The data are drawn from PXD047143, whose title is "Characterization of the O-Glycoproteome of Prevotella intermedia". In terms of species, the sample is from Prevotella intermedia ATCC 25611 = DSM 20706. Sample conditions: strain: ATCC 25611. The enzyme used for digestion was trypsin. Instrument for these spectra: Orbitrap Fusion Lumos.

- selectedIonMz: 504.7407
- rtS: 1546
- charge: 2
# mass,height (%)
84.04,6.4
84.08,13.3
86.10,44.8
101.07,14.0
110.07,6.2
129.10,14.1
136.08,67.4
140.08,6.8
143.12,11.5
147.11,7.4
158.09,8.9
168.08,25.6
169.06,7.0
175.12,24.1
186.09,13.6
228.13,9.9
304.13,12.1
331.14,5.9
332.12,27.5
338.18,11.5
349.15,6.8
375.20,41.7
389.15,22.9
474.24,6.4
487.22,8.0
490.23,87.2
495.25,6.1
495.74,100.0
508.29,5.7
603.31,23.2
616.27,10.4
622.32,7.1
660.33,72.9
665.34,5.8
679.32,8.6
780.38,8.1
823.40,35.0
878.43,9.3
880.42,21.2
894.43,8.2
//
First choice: QGYGIDAER
Chance of being right: 99%
Mods: none
Share of listed intensity explained: 80%
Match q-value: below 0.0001
Protein match: Uridylate kinase (pyrH, A0A2D3LJI7)
Residues: 20-28
Organism: Prevotella intermedia
Residues the ladder does not order: A7-E8
Annotated peaks: {"y1": 175.12, "y3": 375.20, "y4": 490.23, "y5": 603.31, "y6": 660.33, "y7": 823.40, "y8": 880.42, "b2": 186.09, "b3": 349.15, "b2-H2O": 168.08, "b2-NH3": 169.06, "b3-H2O": 331.14, "b3-NH3": 332.12, "b4-NH3": 389.15, "b6-H2O": 616.27, "a1": 101.07, "a2": 158.09, "p-H2O++": 495.74, "Imm-E-H2O": 84.04, "Imm-L/I": 86.10, "Imm-Y": 136.08}